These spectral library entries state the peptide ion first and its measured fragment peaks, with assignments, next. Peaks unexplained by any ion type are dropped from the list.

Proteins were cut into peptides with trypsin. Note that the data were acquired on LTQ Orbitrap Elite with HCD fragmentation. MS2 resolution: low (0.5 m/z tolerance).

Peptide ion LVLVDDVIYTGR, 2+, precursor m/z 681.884
1151.7 38 = y10 M+1
1150.7 57 = y10
1038.6 37 = y9 M+1
1037.6 67 = y9
939.5 32 = y8 M+1
938.5 98 = y8
824.5 8 = y7 M+1
823.4 30 = y7
709.6 11 = y6 M+1
708.5 28 = y6
655.4 8 = b6
610.4 12 = y5 M+1
609.4 39 = y5
496.2 31 = y4
479.3 12 = y4-NH3
397.4 8 = a4
326.2 32 = b3
213.2 94 = b2
185.1 100 = a2
175.2 11 = y1
136.0 23 = imm Y
Probability: 0.99

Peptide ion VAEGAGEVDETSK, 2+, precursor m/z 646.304
1193.6 12 = y12 M+1
1192.6 21 = y12
1122.6 26 = y11 M+1
1121.6 50 = y11
1103.5 12 = y11-H2O
993.5 46 = y10 M+1
992.5 90 = y10
974.5 5 = y10-H2O
936.5 8 = y9 M+1
935.5 30 = y9
865.4 36 = y8 M+1
864.5 100 = y8
846.5 8 = y8-H2O
808.3 8 = y7 M+1
807.4 15 = y7
679.4 16 = y6 M+1
678.4 62 = y6
637.5 20 = precursor-H2O++
614.3 13 = b7
596.9 23 = y12++
587.9 12 = y12-H2O++
580.3 16 = y5 M+1
579.3 93 = y5
561.3 29 = y5-H2O or y11++
552.4 6 = y11-H2O++
497.0 10 = y10++
485.3 6 = b6
465.2 4 = y4 M+1
464.2 31 = y4
446.2 6 = y4-H2O
428.3 13 = b5
400.3 12 = a5
357.2 14 = b4
339.2 7 = b4-H2O
335.2 27 = y3
329.2 24 = a4
300.2 19 = b3
234.2 13 = y2
171.1 85 = b2
147.1 9 = y1
143.1 55 = a2
129.1 7 = y1-H2O
Probability: 0.99

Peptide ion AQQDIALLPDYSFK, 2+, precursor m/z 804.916
1282.7 10 = y11 M+1
1281.8 17 = y11
1167.7 9 = y10 M+1
1166.8 13 = y10
1054.6 24 = y9 M+1
1053.6 56 = y9
983.5 13 = y8 M+1
982.6 30 = y8
870.5 15 = y7 M+1
869.5 36 = y7
757.4 28 = y6 M+1
756.4 100 = y6
610.4 8 = b6-NH3
609.5 8 = b6-H2O
544.3 20 = y4
539.3 10 = b5-NH3
443.2 23 = b4
426.2 10 = b4-NH3
381.2 11 = y3
328.2 11 = b3
294.2 11 = y2
200.1 36 = b2
183.0 16 = b2-NH3
147.1 12 = y1
Probability: 0.99

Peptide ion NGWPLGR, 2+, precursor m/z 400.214
685.4 3 = y6
629.4 2 = y5 M+1
628.3 5 = y5
443.2 18 = y4 M+1
442.3 100 = y4
425.3 6 = y4-NH3
359.1 4 = b3 M+1
358.2 15 = b3
345.2 4 = y3
341.1 5 = b3-NH3
340.1 2 = b3-H2O
330.2 2 = a3
328.2 2 = y3-NH3
232.2 5 = y2
221.7 13 = y4++
175.1 7 = y1
172.1 7 = b2
159.1 59 = imm W
144.1 4 = a2
87.1 4 = a1
86.2 2 = imm L/I
Probability: 0.99

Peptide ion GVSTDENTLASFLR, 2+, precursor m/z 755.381
1354.7 24 = y12 M+1
1353.7 36 = y12
1267.8 18 = y11 M+1
1266.8 37 = y11
1166.7 28 = y10 M+1
1165.6 65 = y10
1051.6 28 = y9 M+1
1050.6 54 = y9
922.5 33 = y8 M+1
921.5 90 = y8
904.5 18 = y8-NH3
808.5 16 = y7 M+1
807.5 64 = y7
707.5 21 = y6 M+1
706.5 63 = y6
594.3 23 = y5 M+1
593.3 100 = y5
561.4 12 = a6
523.3 13 = y4 M+1
522.3 54 = y4
442.2 13 = b5-H2O
435.2 25 = y3
327.2 18 = b4-H2O
288.2 21 = y2
244.1 21 = b3
226.1 14 = b3-H2O
175.2 28 = y1
157.1 39 = b2
129.1 89 = a2
Probability: 0.99

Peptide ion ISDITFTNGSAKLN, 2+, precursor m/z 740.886
1368.8 7 = y13 M+1
1367.8 11 = y13
1350.8 6 = y13-NH3
1280.8 16 = y12
1235.7 7 = b12
1165.7 7 = y11
1148.7 7 = y11-NH3
1053.6 26 = y10 M+1
1052.6 70 = y10
1035.6 13 = y10-NH3
1034.7 7 = y10-H2O
952.6 17 = y9 M+1
951.5 43 = y9
934.5 12 = y9-NH3
933.5 6 = y9-H2O
805.4 14 = y8 M+1
804.5 53 = y8
787.5 12 = y8-NH3
704.3 9 = y7 M+1
703.4 27 = y7
590.4 10 = y6 M+1
589.4 25 = y6
571.3 12 = y6-H2O
532.4 12 = y5
530.3 8 = b5
512.3 13 = b5-H2O
445.3 19 = y4
429.3 9 = b4
401.2 35 = a4
374.2 28 = y3
316.2 100 = b3
298.2 40 = b3-H2O
246.1 13 = y2
229.1 9 = y2-NH3
201.1 44 = b2
183.1 7 = b2-H2O
173.1 16 = a2
133.0 15 = y1
Probability: 0.99